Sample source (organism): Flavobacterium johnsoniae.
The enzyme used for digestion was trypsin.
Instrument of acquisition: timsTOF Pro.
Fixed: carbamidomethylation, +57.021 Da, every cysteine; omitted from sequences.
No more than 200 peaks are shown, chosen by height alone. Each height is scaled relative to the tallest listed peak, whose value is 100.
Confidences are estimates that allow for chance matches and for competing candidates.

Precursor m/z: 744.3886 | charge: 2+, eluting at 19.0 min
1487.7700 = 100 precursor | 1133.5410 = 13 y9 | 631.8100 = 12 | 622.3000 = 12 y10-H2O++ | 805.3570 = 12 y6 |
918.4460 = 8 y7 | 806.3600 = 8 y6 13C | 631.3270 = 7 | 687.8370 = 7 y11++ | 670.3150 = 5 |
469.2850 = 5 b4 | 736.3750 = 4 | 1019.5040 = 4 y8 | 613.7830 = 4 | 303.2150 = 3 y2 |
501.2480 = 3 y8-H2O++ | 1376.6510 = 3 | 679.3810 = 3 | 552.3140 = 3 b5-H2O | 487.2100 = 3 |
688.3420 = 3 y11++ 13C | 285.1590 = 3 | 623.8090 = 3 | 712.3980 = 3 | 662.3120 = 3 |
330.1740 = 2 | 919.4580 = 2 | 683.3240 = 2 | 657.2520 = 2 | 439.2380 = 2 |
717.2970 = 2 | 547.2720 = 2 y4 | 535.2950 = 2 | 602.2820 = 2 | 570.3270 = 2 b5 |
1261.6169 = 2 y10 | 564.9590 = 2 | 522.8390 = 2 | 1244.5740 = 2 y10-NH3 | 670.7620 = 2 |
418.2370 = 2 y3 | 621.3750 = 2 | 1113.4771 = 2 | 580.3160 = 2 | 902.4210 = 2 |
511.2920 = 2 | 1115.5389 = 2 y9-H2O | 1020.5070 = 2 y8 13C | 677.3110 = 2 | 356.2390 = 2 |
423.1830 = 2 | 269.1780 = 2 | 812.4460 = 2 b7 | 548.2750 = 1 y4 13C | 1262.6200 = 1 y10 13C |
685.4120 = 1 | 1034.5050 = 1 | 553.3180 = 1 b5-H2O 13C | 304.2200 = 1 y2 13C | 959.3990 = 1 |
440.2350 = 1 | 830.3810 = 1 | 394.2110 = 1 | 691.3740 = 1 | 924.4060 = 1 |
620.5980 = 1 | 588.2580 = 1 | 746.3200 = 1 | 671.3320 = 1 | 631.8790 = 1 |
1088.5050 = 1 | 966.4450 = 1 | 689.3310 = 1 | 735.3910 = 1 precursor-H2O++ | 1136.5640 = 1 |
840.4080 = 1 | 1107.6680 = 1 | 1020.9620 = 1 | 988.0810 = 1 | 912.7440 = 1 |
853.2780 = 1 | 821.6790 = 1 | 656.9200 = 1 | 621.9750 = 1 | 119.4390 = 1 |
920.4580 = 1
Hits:
1) ILQNTIEEEDKR	high, 99%
Modifications: none
Theoretical neutral mass: 1486.7627 Da
Error: -0.1 ppm
Cleavages seen: 10 of 11
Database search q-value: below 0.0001
Protein match: RNA polymerase, sigma 54 subunit, RpoN/SigL (SAMN05444388_111105, A0A1M5TF68)
Location: 433-444
Observed mass: 1486.763 Da